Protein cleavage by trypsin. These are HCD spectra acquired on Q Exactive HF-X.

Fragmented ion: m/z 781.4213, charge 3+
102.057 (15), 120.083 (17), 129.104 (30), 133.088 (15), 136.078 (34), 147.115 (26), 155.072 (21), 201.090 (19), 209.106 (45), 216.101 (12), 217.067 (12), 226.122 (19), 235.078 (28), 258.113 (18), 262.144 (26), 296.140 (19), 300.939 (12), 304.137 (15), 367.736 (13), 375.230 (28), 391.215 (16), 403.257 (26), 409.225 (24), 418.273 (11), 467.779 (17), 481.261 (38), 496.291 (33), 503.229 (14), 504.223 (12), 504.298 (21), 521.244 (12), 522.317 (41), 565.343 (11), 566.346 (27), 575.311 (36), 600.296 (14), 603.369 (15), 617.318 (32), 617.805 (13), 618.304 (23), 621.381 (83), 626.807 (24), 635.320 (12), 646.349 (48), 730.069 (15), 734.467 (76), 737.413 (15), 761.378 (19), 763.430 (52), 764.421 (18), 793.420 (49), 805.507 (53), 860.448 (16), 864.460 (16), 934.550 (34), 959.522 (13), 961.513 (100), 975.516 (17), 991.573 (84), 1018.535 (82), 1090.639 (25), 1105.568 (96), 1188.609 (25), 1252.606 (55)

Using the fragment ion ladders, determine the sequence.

Neutral mass 2341.242 Da (precursor m/z 781.4213, 3+).

Stepping through the y ions from the C-terminus, beginning from water plus a proton (19.018):
y1 147.115: +128.097 = K
y2 262.144: +115.029 = D
y3 375.230: +113.086 = L/I
y5 575.311: +200.081 = a gap, perhaps A + E
y6 646.349: +71.038 = A
y7 793.420: +147.071 = F
y8 864.460: +71.040 = A
y9 961.513: +97.053 = P
y10 1018.535: +57.022 = G
y11 1105.568: +87.033 = S
y12 1252.606: +147.038 = M(+15.99)
Last y ion to whole peptide (MH+): 1089.64 = an unresolved gap

From a start of one proton (1.007), the b ions read from the N-terminal end:
b2 209.106: +208.099 = a gap, perhaps A + H
b3 296.140: +87.034 = S
b4 409.225: +113.085 = L/I
b5 522.317: +113.092 = L/I
b6 621.381: +99.064 = V
b7 734.467: +113.086 = L/I
b8 805.507: +71.040 = A
b9 934.550: +129.043 = E
b10 991.573: +57.023 = G
b11 1090.639: +99.066 = V

Reading, N- to C-terminus: [208.099]SLLVLAEGVM[+15.9949]SGPAFA[200.081]LDK (unresolved stretches are given as masses). L is written for L/I.

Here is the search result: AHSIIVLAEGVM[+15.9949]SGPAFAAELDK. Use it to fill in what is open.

Gap 208.099 -> AH (208.096)
Gap 200.081 -> AE (200.080)
Calculated mass 2341.199 Da; observed 2341.242 Da.

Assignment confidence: confident, 99%
What each peak is: y9 (961.513) | y11 (1105.568) | b10 (991.573) | b6 (621.381) | y10 (1018.535) | b7 (734.467) | y12 (1252.606) | b8 (805.507) | y7 (793.420) | y6 (646.349) | b2 (209.106) | b5 (522.317) | y9^2 (481.261) | y5 (575.311) | b9 (934.550) | b10^2 (496.291) | y1-18 (129.104) | M[+15.9949]S internal (235.078) | y3 (375.230) | y2 (262.144) | b8^2 (403.257) | y1 (147.115) | b11 (1090.639) | y12-64 (1188.609) | b4 (409.225) | y12^2 (626.807) | b5-18 (504.298) | GPA internal (226.122) | b3 (296.140) | AE internal (201.090) | AEG internal (258.113) | b9^2 (467.779) | imm(F) (120.083) | b20-18^2 (975.516) | b4-18 (391.215) | y8 (864.460) | GVM[+15.9949] internal (304.137) | imm(E) (102.057) | b6-18 (603.369) | b7^2 (367.736) | y12-18^2 (617.805) | M[+15.9949]S-18 internal (217.067)